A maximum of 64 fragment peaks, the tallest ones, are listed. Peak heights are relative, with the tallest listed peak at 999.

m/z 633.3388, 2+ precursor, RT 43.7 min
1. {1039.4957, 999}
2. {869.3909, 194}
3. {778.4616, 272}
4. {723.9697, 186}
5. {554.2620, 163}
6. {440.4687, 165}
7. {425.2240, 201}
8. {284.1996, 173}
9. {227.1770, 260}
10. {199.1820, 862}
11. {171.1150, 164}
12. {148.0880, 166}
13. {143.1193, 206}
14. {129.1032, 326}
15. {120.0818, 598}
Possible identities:
- LIGLEWEFMK [high, 99%]
Formula: C61H92N12O15S; Calculated mass: 1264.6526 Da; Explained intensity: 84%; Cleavages seen: 5 of 9; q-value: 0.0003; Precursor neutral mass: 1264.663 Da
Fragment ions: 120.08 is immonium F, 129.10 is y1-H2O+, 143.12 is internal IG-CO, 171.12 is internal IG, 199.18 is a2+, 227.18 is b2+, 284.20 is b3+, 425.22 is y3+, 554.26 is y4+, 869.39 is y6+, 1039.50 is y8+

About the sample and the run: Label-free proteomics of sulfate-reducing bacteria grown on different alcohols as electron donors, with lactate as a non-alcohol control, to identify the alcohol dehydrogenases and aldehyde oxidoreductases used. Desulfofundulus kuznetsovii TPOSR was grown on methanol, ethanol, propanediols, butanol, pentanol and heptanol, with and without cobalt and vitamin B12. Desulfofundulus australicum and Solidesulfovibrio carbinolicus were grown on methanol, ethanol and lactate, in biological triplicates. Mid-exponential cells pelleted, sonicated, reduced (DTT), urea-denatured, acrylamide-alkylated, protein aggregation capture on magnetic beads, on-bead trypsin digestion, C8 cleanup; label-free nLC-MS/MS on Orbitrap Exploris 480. Sample details: material: cells; genotype: wild type; treatment: electron donor: methanol; dose: 20 mM; medium: sulfate basal medium with cobalt and vitamin B12; time: mid-exponential phase. The protease used was trypsin. How were the spectra acquired? On Orbitrap Exploris 480, using HCD.